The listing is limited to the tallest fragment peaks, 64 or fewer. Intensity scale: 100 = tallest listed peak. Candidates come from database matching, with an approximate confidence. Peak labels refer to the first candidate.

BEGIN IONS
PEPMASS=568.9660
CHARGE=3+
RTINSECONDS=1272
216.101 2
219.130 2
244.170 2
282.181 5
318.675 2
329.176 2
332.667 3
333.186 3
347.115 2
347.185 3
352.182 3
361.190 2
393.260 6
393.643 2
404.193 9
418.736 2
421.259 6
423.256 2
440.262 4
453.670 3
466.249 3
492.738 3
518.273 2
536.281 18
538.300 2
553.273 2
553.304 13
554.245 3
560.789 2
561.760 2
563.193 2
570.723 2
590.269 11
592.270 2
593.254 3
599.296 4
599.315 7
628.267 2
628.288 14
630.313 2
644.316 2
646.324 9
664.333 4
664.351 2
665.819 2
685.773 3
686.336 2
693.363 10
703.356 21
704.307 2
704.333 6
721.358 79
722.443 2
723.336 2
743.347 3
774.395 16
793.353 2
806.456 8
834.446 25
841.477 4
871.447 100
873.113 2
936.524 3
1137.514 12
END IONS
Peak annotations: y2 +PK at 244.17 | y3 +C[Carbamidomethyl] at 404.19 | y4 +W at 590.27 | y5 +L at 703.36 | y5^2 at 352.18 | y6 +A at 774.40 | y7 +P at 871.45 | b4 at 421.26 | b5 +D at 536.28 | b6 +Q at 664.33 | b7 +G at 721.36 | b7^2 at 361.19 | b8 +L at 834.45 | b9^2 +P at 466.25 | y5-NH3 at 686.34 | b5-H2O at 518.27 | b6-H2O at 646.32 | b7-NH3 at 704.33 | a4 at 393.26 | a7 at 693.36 | int(LPA) at 282.18 | int(WC[Carbamidomethyl]) at 347.12 | int(PALWC[Carbamidomethyl]) at 628.29
Suggested sequence: HGLIDQGLPALWC[Carbamidomethyl]PK [very high]
Mods: carbamidomethylation on C13
Molecular formula: C78H121N21O20S
Calculated monoisotopic mass: 1703.8817 Da
Precursor error: -3.3 ppm
Backbone bonds with an ion: 10 of 14
Protein's organism: Akkermansia muciniphila
Residues whose order the peaks leave open: H1-I4, P14-K15

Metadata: Derived from Akkermansia muciniphila ATCC BAA-835. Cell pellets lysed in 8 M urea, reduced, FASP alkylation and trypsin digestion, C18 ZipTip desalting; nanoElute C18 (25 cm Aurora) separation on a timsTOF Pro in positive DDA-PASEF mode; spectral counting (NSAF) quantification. Peptides were generated by digestion with trypsin. Instrument used: timsTOF Pro.